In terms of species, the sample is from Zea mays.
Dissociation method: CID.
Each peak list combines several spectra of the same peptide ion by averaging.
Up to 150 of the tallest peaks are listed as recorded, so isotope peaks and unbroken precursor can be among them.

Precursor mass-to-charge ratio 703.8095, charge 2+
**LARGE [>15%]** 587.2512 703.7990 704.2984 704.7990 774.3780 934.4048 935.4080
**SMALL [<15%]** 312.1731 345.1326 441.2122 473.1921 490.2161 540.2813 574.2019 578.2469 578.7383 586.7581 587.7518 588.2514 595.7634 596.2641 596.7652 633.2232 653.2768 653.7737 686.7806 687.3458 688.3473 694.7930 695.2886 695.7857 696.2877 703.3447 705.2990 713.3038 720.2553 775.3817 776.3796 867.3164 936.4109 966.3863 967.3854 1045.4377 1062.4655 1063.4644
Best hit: TDQQC(cam)SFVEHR
Match confidence: 99%
Elemental formula: C57H87N19O21S
Annotation:
703.7990 → p++
704.2984 → p++ iso1
704.7990 → p++ iso2
934.4048 → y7
774.3780 → y6
587.2512 → y9-NH3++
935.4080 → y7 iso1
441.2122 → y3
695.2886 → p-NH3++
705.2990 → p++ iso3
1062.4655 → y8
540.2813 → y4
595.7634 → y9++
695.7857 → p-NH3++ iso1
687.3458 → y5
775.3817 → y6 iso1
694.7930 → p-H2O++
596.2641 → y9++ iso1
586.7581 → y9-H2O++
587.7518 → y9-NH3++ iso1
653.2768 → y10++
473.1921 → b4
1063.4644 → y8 iso1
345.1326 → b3
696.2877 → p-NH3++ iso2
312.1731 → y2
936.4109 → y7 iso2
653.7737 → y10++ iso1
688.3473 → y5 iso1
588.2514 → y9-NH3++ iso2
633.2232 → b5
1045.4377 → y8-NH3
596.7652 → y9++ iso2
776.3796 → y6 iso2
867.3164 → b7
966.3863 → b8
720.2553 → b6
967.3854 → b8 iso1